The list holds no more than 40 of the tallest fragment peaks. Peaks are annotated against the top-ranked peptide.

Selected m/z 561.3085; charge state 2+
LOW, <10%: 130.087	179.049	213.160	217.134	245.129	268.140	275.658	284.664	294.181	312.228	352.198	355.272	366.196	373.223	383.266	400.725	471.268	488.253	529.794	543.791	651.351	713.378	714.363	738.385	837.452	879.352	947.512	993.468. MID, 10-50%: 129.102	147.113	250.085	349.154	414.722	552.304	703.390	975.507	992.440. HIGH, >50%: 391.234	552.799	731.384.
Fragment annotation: 147.113 is y1+ +K | 294.181 is y2+ +F | 391.234 is y3+ +P | 651.351 is y5+ +PY | 738.385 is y6+ +S | 837.452 is y7+ +V | 471.268 is b4+ | 284.664 is b5++ +P | 731.384 is b6+ +Y | 366.196 is b6++ | 414.722 is b7++ +P | 975.507 is b8+ +F | 488.253 is b8++ | 129.102 is y1-H2O+ | 130.087 is y1-NH3+ | 373.223 is y3-H2O+ | 268.140 is b2-NH3+ | 275.658 is b5-H2O++ | 713.378 is b6-H2O+ | 714.363 is b6-NH3+ | 703.390 is a6+ | 947.512 is a8+ | 552.304 is prec-H2O++ | 552.799 is prec-NH3++ | 217.134 is int PF-CO | 245.129 is int PF
Sequences that fit:
1. QRVSPYPFK (confident)
PTMs: none | Mass error: -0.4 ppm

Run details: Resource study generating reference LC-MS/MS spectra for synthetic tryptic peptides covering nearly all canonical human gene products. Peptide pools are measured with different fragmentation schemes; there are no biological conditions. How were the ions fragmented? By HCD. Origin: chemical peptide synthesis.